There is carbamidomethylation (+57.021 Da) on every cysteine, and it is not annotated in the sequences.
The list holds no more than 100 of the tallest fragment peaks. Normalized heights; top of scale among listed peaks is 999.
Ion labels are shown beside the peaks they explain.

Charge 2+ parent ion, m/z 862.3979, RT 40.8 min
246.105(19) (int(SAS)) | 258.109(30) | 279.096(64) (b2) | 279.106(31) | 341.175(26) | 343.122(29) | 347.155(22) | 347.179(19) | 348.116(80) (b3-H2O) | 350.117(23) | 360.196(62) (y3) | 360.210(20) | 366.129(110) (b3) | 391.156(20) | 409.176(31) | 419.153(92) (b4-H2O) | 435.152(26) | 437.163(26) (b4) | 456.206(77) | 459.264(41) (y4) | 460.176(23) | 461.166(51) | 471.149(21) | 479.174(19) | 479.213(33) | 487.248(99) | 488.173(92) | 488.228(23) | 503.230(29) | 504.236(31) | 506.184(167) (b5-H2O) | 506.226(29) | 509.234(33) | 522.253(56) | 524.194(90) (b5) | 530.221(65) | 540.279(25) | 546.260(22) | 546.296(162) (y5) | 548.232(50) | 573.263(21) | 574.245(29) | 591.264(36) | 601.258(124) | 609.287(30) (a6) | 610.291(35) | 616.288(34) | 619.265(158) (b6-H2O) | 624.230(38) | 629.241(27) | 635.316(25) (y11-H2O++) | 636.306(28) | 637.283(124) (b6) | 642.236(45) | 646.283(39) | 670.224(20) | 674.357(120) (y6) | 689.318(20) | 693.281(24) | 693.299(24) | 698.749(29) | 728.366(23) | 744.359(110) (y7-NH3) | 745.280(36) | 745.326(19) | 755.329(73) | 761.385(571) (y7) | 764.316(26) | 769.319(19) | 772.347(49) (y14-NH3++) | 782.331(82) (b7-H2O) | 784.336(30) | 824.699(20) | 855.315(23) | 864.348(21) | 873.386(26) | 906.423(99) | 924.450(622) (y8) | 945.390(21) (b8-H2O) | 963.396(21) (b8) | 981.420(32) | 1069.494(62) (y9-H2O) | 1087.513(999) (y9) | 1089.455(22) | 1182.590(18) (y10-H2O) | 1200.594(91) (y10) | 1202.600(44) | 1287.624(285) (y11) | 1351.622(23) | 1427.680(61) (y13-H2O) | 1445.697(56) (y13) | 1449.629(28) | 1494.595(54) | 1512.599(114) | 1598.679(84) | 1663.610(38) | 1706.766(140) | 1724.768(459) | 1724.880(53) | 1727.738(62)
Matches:
1. YDSASIYYSQSVQGR (99%)
Formula: C75H110N20O27; Calculated mass: 1722.7849 Da; Precursor mass error: -2.1 ppm; Explained intensity: 58%; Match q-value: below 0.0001; Neutral mass: 1722.781 Da; Residues the ladder does not order: Y1-D2, Q13-R15
Likely co-fragmented peptide: VLFEM[+15.9949]SEEGAEPQDK [z=2] - 487.248 (y4) | 616.288 (y5) | 636.306 (b5) | 873.386 (y8) | 981.420 (b8) | 1512.599 (y13)

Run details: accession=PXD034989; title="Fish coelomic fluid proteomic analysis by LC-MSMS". Enzyme: trypsin. The peptides were measured on timsTOF Pro.